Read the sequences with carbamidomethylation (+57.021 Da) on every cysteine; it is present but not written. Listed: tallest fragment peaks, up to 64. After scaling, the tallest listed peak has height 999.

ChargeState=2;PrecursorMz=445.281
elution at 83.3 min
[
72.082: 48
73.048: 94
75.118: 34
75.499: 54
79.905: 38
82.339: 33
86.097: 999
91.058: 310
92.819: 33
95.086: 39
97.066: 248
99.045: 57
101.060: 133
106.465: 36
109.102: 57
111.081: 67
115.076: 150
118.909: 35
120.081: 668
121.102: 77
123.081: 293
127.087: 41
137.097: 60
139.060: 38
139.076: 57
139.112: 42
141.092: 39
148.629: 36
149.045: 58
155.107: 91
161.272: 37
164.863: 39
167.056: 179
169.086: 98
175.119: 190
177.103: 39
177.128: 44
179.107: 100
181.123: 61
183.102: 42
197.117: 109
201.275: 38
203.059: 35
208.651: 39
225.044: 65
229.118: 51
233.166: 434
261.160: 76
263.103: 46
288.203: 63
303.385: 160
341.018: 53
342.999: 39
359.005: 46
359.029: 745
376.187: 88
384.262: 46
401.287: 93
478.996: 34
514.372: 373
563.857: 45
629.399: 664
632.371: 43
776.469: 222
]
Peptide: LFDLLIR - confident
PTMs: none
Elemental formula: C43H72N10O10
Theoretical neutral mass: 888.5433 Da
Bond coverage: 6 of 6
Observed mass: 888.547 Da
Marked peaks:
86.10 → L/I immonium
120.08 → F immonium
629.40 → y5
233.17 → a2
514.37 → y4
776.47 → y6
175.12 → y1
401.29 → y3
376.19 → b3
261.16 → b2
288.20 → y2
229.12 → int(DL)
384.26 → y3-NH3
263.10 → int(FD)

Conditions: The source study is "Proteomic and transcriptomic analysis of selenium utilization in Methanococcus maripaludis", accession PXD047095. Sample from Methanococcus maripaludis. The sample: strain: JJ (DSM 2067); genome: CP026606; material: cells; medium: McSe medium. The digest was prepared with trypsin. Acquisition details: instrument Q Exactive, fragmentation HCD.